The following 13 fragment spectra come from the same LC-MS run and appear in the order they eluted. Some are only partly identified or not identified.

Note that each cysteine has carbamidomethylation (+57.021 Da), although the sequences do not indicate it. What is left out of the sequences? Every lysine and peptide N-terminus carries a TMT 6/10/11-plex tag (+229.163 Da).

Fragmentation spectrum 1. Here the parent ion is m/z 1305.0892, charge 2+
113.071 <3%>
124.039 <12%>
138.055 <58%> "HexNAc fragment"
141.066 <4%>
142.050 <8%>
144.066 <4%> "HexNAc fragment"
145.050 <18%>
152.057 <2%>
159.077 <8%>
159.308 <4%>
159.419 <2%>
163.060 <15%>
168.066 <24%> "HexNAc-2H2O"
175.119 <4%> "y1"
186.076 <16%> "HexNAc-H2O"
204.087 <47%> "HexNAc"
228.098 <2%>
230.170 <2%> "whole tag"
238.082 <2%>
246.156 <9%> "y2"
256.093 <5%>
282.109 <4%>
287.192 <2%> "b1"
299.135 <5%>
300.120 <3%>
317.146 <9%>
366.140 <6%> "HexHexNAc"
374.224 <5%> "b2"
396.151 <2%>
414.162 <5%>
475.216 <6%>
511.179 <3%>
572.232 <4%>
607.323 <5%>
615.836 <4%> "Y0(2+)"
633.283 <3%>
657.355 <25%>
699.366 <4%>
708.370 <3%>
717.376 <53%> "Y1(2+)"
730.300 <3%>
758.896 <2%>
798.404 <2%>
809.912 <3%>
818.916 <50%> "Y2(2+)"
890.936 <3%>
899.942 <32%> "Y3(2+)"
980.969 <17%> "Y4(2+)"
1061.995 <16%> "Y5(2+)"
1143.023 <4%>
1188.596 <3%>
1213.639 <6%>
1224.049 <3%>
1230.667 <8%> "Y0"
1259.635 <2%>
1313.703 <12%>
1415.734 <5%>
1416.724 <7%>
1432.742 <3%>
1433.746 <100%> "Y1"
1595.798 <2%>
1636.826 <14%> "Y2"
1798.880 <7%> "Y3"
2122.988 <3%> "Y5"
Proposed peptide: GSPANVTEAR carrying about 1379 Da of N-glycan of unsettled composition, probability 0.90
Precursor neutral mass: 2608.164 Da

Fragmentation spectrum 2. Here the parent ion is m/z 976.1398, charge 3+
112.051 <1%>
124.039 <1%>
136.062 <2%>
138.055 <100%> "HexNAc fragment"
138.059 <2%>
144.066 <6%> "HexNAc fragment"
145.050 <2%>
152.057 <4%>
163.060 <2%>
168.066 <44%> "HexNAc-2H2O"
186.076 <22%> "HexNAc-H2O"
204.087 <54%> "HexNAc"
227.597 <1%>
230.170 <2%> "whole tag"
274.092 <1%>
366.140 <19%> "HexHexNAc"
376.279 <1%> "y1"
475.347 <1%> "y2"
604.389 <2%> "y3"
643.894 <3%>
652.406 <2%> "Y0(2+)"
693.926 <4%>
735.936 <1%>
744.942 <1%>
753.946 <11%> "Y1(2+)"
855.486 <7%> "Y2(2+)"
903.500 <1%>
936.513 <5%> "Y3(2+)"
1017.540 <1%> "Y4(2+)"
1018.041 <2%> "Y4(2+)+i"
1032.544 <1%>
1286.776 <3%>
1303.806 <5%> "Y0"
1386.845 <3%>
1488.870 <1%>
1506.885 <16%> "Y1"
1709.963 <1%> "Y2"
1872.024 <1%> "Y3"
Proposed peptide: ANATIEVK carrying about 1623 Da of N-glycan of unsettled composition, probability 0.90
Precursor neutral mass: 2925.398 Da

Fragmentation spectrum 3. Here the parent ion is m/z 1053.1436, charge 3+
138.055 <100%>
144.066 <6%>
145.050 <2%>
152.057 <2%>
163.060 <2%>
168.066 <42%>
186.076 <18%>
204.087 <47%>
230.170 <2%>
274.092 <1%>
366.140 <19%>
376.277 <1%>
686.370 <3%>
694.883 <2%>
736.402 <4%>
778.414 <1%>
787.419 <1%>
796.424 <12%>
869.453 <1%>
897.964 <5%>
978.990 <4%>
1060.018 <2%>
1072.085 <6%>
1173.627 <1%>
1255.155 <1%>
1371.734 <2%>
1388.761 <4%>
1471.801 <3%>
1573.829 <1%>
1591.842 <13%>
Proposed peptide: no reliable match
Precursor neutral mass: 3156.409 Da

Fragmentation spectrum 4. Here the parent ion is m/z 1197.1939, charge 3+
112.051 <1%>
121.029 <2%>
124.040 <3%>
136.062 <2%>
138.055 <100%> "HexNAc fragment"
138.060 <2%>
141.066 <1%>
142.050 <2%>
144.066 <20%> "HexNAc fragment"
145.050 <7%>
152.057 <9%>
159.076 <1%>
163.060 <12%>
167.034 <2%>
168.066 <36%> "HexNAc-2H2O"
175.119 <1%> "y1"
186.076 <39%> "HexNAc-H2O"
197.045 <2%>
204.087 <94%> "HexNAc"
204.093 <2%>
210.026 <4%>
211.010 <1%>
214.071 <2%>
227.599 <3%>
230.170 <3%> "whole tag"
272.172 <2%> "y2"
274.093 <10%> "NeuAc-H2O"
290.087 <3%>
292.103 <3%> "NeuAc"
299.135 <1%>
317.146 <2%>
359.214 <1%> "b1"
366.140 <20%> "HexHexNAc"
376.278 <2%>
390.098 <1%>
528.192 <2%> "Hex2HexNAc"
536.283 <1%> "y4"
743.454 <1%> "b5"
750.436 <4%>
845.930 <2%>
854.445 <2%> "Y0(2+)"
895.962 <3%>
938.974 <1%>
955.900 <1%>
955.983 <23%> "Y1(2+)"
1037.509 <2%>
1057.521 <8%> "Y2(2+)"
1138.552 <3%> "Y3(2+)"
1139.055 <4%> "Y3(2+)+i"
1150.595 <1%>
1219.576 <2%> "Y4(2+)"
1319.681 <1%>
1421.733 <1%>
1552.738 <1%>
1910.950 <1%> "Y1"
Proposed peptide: EATIVGENETYPR plus an N-glycan near 1882 Da; its composition is open, probability 0.90
Precursor neutral mass: 3588.560 Da

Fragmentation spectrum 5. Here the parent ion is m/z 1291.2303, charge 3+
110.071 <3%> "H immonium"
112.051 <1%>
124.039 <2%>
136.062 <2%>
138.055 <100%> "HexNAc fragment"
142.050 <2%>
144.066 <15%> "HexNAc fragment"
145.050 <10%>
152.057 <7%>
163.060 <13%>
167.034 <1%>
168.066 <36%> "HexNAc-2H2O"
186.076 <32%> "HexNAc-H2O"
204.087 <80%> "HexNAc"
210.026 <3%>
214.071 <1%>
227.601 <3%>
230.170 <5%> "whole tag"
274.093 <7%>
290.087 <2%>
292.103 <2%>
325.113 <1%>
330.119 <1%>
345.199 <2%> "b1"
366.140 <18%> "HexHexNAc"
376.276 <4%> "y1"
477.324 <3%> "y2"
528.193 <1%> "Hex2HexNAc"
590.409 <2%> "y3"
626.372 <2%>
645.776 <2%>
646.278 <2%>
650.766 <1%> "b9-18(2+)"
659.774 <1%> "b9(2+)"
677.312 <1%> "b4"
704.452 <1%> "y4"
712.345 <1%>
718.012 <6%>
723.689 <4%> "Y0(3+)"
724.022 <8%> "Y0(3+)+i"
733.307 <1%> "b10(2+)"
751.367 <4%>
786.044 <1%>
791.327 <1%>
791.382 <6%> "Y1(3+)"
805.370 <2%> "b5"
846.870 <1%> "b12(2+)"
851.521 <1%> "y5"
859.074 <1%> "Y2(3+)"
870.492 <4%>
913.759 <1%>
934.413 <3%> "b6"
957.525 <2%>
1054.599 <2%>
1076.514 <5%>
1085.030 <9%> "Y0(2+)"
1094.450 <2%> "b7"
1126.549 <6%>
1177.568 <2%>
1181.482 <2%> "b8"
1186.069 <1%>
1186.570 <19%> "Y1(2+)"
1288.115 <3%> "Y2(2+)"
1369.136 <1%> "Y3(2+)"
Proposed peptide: DTCAQECSHFNLTK plus an N-glycan near 1703 Da; its composition is open, probability 0.90
Precursor neutral mass: 3870.669 Da

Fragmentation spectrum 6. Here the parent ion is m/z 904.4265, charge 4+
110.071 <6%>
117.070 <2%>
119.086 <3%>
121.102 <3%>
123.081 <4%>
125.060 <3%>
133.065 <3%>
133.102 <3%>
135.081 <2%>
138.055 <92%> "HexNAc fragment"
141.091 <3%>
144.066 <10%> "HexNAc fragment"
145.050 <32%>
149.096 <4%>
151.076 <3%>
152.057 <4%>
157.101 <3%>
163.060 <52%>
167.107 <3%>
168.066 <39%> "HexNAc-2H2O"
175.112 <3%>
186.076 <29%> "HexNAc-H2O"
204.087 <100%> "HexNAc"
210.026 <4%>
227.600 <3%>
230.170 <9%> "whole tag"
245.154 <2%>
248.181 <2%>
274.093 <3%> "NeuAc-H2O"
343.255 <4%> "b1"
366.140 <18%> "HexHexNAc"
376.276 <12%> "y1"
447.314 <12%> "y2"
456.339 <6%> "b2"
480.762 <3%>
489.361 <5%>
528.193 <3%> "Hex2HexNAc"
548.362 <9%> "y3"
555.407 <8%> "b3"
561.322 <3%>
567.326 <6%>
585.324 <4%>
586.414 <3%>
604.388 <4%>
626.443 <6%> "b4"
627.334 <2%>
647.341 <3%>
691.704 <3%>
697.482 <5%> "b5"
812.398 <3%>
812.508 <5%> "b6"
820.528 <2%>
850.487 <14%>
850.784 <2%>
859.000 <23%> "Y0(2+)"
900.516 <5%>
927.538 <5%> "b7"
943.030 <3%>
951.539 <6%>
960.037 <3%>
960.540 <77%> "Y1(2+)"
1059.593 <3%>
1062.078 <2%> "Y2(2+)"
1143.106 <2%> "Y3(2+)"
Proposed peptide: LIVAADDNQTAK carrying about 1898 Da of N-glycan of unsettled composition, probability 0.90
Precursor neutral mass: 3613.677 Da

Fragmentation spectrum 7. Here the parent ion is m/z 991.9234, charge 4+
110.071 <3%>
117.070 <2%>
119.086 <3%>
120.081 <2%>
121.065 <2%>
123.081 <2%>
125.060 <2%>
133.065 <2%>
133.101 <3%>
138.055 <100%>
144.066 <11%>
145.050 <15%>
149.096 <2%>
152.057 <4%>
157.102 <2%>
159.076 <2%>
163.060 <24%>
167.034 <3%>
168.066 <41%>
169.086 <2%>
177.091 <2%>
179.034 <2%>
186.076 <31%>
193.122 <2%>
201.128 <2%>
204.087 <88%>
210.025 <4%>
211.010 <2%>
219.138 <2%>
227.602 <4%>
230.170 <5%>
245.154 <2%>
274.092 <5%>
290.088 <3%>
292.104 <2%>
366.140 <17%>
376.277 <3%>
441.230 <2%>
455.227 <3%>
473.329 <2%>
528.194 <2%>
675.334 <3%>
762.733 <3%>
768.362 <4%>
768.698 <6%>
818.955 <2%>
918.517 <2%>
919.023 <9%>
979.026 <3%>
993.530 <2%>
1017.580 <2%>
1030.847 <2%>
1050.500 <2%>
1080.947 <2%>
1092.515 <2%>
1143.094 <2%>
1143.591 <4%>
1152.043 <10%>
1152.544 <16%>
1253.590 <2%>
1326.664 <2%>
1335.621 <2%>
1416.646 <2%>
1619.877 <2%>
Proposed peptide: not identified
Precursor neutral mass: 3963.664 Da

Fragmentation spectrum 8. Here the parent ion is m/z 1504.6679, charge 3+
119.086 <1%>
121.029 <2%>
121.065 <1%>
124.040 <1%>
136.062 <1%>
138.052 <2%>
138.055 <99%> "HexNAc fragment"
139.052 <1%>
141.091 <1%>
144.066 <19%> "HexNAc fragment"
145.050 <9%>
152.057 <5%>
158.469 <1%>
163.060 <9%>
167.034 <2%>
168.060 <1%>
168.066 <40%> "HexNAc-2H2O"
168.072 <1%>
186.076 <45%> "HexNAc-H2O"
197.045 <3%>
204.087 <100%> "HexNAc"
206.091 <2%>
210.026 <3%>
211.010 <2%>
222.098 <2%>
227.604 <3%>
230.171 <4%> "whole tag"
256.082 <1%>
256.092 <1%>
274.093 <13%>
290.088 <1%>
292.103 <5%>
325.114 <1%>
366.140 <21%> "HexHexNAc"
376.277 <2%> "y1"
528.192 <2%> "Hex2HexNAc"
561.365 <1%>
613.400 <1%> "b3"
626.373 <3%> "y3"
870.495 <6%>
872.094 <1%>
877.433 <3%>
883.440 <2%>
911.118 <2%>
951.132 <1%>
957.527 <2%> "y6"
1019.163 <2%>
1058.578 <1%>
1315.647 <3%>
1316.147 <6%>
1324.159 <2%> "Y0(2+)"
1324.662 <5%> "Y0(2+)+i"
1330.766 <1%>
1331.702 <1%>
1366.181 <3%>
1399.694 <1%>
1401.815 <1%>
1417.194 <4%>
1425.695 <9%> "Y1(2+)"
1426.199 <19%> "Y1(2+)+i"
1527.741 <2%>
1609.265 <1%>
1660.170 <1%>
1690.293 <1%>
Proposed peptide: LRNPCTSEQNCTSPFSYK plus an N-glycan near 1865 Da; its composition is open, probability 0.90
Precursor neutral mass: 4510.982 Da

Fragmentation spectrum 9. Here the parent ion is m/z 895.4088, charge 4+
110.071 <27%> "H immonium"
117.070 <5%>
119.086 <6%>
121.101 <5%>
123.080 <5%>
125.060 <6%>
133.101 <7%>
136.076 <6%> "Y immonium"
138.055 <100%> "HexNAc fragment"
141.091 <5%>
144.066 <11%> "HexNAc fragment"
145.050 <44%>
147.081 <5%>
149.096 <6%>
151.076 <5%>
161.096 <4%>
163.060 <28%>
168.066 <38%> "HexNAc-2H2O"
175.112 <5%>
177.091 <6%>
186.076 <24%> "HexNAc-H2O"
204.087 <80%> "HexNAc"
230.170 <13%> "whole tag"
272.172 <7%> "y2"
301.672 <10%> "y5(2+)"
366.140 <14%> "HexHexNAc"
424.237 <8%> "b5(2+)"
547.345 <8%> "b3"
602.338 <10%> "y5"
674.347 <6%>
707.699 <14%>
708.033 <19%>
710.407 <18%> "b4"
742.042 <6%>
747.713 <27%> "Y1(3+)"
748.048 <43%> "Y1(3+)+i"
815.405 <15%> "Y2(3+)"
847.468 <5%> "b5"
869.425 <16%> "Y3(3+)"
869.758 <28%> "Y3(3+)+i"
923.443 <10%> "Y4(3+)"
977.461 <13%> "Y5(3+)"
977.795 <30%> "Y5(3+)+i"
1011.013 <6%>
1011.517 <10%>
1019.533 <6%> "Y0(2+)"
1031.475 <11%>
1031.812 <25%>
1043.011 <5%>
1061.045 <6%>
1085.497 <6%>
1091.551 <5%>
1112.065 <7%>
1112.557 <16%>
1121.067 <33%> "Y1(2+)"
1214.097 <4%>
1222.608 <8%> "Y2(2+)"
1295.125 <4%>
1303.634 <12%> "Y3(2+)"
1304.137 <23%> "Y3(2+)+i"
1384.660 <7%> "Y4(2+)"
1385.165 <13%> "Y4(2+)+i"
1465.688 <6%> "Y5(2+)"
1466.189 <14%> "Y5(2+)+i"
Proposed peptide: FGLYHVNFNDSSRPR plus an N-glycan near 1541 Da; its composition is open, probability 0.90
Precursor neutral mass: 3577.606 Da

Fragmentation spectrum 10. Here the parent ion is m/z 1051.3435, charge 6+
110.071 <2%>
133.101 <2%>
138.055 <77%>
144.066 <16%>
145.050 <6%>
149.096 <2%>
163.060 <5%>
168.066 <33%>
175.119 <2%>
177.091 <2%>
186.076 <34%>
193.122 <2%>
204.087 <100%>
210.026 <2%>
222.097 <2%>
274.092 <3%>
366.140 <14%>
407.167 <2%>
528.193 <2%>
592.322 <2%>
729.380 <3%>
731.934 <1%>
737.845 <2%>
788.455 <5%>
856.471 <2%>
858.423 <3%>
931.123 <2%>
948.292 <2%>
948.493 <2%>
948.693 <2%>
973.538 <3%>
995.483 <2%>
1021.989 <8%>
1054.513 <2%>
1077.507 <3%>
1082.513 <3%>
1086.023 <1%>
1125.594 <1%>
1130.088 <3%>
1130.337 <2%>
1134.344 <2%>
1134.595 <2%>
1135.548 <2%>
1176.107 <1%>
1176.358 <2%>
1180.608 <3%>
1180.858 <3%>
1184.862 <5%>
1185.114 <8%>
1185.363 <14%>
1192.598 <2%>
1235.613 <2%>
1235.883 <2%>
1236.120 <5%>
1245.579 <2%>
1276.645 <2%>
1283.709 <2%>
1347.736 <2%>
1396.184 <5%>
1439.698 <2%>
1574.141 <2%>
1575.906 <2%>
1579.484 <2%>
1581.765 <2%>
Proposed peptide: unknown
Precursor neutral mass: 6302.017 Da

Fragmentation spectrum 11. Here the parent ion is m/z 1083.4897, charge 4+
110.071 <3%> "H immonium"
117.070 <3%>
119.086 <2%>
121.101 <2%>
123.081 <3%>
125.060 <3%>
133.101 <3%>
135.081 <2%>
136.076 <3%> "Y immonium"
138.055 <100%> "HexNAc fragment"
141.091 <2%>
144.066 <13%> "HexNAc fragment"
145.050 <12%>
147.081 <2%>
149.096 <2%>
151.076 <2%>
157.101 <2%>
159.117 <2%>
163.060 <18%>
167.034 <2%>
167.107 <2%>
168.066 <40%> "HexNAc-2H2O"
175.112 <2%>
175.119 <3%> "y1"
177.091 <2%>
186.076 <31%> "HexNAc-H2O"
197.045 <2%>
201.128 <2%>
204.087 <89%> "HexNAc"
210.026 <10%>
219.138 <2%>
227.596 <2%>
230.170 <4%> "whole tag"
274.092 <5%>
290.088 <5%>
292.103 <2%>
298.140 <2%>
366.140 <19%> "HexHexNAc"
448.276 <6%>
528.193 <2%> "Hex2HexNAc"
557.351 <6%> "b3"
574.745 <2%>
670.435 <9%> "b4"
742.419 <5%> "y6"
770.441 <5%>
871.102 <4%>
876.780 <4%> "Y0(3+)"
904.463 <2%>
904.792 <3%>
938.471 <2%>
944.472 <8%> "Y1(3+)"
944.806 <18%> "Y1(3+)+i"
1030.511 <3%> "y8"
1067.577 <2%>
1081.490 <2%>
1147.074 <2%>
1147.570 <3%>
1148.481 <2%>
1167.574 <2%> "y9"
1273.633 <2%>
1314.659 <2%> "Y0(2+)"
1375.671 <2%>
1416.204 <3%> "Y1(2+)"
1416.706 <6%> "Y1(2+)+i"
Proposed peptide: DLVIPGWNSSYHCQPQITQR with an N-glycan of about 1703 Da, composition not settled, probability 0.90
Precursor neutral mass: 4329.930 Da

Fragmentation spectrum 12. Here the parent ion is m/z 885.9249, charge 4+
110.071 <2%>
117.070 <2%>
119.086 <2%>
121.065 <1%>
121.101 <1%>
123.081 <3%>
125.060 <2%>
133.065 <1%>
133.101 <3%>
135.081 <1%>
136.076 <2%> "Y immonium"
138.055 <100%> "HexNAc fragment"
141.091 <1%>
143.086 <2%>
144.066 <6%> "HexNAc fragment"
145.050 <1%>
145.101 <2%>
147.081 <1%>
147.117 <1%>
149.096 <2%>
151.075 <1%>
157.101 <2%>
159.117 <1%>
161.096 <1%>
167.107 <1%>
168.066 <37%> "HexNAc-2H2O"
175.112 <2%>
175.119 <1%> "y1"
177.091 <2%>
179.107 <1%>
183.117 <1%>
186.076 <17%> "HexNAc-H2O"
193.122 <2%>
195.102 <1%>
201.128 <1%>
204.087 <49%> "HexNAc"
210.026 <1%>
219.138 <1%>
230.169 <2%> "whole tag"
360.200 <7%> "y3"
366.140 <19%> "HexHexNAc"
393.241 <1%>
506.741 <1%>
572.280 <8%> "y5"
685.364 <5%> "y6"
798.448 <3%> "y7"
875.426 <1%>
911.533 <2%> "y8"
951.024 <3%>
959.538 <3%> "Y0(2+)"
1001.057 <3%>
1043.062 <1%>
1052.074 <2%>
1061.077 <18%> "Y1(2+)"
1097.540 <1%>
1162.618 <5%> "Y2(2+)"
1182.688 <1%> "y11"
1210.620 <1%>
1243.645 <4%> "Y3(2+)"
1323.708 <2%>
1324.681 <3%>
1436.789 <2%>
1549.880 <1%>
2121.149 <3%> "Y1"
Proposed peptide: YTGNASALLILPDQGR carrying about 1623 Da of N-glycan of unsettled composition, probability 0.90
Precursor neutral mass: 3539.670 Da

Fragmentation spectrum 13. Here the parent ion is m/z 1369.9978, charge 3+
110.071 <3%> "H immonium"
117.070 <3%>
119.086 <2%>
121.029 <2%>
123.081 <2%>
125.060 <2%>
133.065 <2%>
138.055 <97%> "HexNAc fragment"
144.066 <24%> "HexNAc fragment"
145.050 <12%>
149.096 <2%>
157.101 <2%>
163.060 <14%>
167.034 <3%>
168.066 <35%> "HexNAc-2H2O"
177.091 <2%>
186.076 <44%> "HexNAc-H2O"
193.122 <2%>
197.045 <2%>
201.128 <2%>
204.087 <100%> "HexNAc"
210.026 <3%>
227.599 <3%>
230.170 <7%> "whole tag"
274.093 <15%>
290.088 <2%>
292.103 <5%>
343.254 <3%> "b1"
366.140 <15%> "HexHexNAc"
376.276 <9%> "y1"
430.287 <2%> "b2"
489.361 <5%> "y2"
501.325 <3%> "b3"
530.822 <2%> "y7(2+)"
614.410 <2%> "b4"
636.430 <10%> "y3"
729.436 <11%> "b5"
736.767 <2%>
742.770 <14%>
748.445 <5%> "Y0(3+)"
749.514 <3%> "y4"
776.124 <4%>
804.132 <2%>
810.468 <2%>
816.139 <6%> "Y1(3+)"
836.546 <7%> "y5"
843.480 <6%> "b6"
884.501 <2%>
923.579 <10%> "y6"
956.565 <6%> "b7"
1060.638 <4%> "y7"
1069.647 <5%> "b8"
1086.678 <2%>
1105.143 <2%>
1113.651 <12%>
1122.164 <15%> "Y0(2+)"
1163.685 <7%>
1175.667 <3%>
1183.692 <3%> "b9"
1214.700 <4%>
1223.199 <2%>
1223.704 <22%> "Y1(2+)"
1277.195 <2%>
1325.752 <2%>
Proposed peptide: LSALDNLLNHSSIFLK, glycosylated (about 1865 Da of glycan, composition uncertain), probability 0.90
Precursor neutral mass: 4106.972 Da

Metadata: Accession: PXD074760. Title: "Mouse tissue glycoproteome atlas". Sample species: Mus musculus. This study builds a tissue-resolved N-glycoproteome and proteome atlas of adult male and female C57BL/6N mice across 19 tissues to find sex-linked glycosylation differences. For each tissue, digests from five male and five female mice plus a pooled reference were TMT11plex-labelled, then analysed as HILIC-enriched glycopeptide and unenriched peptide fractions. Conditions of this sample: strain: C57BL/6N; material: small intestine; extract: glycopeptide enriched (ZIC-HILIC); sex: 5 male and 5 female mice plus pooled reference in one TMT set. Peptides were produced with trypsin as the protease. Instrument: Orbitrap Exploris 240, HCD.